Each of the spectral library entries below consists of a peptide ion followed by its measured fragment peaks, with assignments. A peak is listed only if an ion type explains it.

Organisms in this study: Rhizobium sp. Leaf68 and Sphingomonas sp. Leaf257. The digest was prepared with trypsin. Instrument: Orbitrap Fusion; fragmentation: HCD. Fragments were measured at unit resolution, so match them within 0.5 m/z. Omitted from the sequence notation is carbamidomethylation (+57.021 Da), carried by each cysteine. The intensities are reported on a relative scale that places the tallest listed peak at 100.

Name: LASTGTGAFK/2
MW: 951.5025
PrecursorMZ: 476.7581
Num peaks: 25
120.1 7 F immonium
129.2 25 y1-H2O
147.1 13 y1
157.1 100 a2
185.1 58 b2
254.1 4 b3-H2O
272.1 5 b3
276.1 5 y2-H2O
294.2 17 y2
365.2 7 y3
375.8 13 y8-H2O^2+
422.3 16 y4
468.0 13 precursor-H2O^2+
523.3 13 y5
562.3 4 y6-H2O
580.3 42 y6
581.3 9 y6 isotope
663.4 4 y7-H2O
681.4 23 y7
750.4 10 y8-H2O
768.4 89 y8
769.3 12 y8 isotope
821.5 10 y9-H2O
839.4 29 y9
840.4 5 y9 isotope
How sure: confident

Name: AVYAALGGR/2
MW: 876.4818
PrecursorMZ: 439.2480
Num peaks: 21
136.0 84 Y immonium
143.1 92 a2
171.1 29 b2
175.1 20 y1
215.1 5 y2-NH3
232.2 4 y2
272.1 9 y3-NH3
289.2 35 y3
306.1 17 a3
334.2 14 b3
377.2 6 a4
385.2 7 y4-NH3
402.3 43 y4
403.3 5 y4 isotope
405.2 4 b4
473.3 92 y5
474.3 6 y5 isotope
544.3 75 y6
545.3 9 y6 isotope
707.5 100 y7
708.4 9 y7 isotope
How sure: confident

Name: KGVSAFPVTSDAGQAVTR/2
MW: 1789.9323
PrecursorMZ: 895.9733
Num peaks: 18
175.1 16 y1
285.2 13 b3
372.3 16 b4
415.2 12 a5
425.2 13 b5-H2O
443.3 23 b5
562.2 21 a6
590.4 100 b6
591.3 21 b6 isotope
631.1 23 y6
674.8 20 y13^2+
687.3 13 b7
702.4 46 y7
786.4 14 b8
803.4 12 y16^2+
1005.5 14 y10
1201.6 25 y12
1202.6 13 y12 isotope
How sure: confident